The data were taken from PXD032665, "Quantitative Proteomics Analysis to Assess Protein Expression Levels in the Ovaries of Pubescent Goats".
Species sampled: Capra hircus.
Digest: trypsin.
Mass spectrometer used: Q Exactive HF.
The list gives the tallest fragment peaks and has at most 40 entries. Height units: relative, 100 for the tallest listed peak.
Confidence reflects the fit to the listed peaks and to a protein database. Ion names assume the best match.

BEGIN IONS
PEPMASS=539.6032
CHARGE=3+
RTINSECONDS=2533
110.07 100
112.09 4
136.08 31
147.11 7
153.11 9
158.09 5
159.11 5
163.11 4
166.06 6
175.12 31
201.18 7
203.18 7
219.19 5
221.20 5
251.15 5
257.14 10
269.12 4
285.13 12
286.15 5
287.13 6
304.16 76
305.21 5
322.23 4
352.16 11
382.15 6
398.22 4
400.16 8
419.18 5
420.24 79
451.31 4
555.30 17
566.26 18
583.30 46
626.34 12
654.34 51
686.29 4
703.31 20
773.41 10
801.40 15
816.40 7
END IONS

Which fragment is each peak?
175.12 -> y_1, 304.16 -> y_2, 419.18 -> y_3, 566.26 -> y_4, 703.31 -> y_5, 352.16 -> y_5^2, 816.40 -> y_6, 420.24 -> b_1, 583.30 -> b_2, 654.34 -> b_3, 801.40 -> b_4, 158.09 -> y_1-NH3, 286.15 -> y_2-H2O, 287.13 -> y_2-NH3, 686.29 -> y_5-NH3, 555.30 -> a_2, 626.34 -> a_3, 773.41 -> a_4, 251.15 -> internal-IH, 257.14 -> internal-HF-CO, 285.13 -> internal-HF, 398.22 -> internal-FIH, 400.16 -> internal-HFD, 110.07 -> Imm-H, 112.09 -> Imm-R-NH3, 136.08 -> Imm-Y, 305.21 -> tag ion

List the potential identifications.
#1 (itraq8)-DYAFIHFDER (0.99)

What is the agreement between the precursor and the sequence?
theoretical_mz=539.6052; error=-3.7 ppm.

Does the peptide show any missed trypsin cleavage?
No site was missed.

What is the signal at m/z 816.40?
Assignment for m/z 816.40: y_6, i.e. the last 6 residues (IHFDER), charge 1+.

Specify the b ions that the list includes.
b1, b2, b3 and b4.